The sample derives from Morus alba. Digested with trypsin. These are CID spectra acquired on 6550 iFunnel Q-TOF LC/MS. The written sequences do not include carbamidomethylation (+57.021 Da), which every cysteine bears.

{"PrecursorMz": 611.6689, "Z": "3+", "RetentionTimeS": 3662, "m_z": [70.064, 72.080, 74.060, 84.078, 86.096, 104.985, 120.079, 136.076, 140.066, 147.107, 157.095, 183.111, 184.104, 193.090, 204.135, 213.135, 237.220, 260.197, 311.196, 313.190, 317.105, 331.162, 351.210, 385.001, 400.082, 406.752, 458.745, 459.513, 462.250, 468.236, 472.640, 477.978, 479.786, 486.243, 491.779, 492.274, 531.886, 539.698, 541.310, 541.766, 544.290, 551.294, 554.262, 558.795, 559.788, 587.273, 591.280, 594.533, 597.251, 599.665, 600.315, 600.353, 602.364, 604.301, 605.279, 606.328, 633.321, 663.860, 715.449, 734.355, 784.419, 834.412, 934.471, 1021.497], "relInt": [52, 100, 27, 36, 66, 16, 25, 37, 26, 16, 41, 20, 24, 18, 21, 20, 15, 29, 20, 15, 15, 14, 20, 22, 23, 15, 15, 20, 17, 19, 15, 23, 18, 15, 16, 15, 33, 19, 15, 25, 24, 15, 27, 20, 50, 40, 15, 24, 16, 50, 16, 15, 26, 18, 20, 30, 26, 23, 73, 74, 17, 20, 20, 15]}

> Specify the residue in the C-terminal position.
Lysine, K.

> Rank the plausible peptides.
1. KIFVGGIPSTVTEDELK [99%]

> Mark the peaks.
70.06: P immonium
72.08: V immonium
74.06: y1(2+)
86.10: L/I immonium
120.08: F immonium
260.20: y2
406.75: b8(2+)
492.27: b10-17(2+)
559.79: y10(2+)
602.36: b6
715.45: b7
734.36: y6
934.47: y8
1021.50: y9

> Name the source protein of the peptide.
Heterogeneous nuclear ribonucleoprotein 27C (L484_014869, W9S209, Morus notabilis), residues 108 to 124.

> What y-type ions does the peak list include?
y1, y2, y6, y8, y9 and y10.

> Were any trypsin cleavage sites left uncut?
1: after K1.